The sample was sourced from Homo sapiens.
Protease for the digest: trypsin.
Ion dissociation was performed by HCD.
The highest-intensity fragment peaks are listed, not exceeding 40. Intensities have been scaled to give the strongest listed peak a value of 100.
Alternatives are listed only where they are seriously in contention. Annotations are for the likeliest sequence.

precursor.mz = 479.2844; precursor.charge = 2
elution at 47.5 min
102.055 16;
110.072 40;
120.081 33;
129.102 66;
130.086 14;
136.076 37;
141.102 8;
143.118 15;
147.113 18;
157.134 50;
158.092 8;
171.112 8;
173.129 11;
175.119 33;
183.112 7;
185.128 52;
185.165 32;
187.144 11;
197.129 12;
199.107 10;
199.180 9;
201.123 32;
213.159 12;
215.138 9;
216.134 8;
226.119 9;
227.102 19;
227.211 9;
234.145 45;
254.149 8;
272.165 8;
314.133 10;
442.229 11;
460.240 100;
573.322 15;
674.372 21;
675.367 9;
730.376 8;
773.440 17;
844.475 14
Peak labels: y4 460.24; y1-H2O 129.10; b2 185.13; a2 157.13; y2 234.15; int. VT 201.12; y6 674.37; int. PE 227.10; y1 147.11; y7 773.44; imm E 102.06; int. AV-CO 143.12; y5 573.32; y8 844.48; y1-NH3 130.09; int. TL-H2O 197.13; y4-H2O 442.23; int. TL-CO 187.14; int. VT-CO 173.13; int. PES 314.13; int. PE-CO 199.11; int. TL 215.14; y2-H2O 216.13; int. AV 171.11; int. VT-H2O 183.11
Peptide matches:
1. IAVTLPESK (0.99)
Elemental formula: C43H76N10O14
Monoisotopic mass: 956.5542 Da
Error: -0.0 ppm
Matched intensity: 69%
Backbone bonds with an ion: 7 of 8
Species: Homo sapiens
Precursor neutral mass: 956.554 Da
Order taken from the database: P6-E7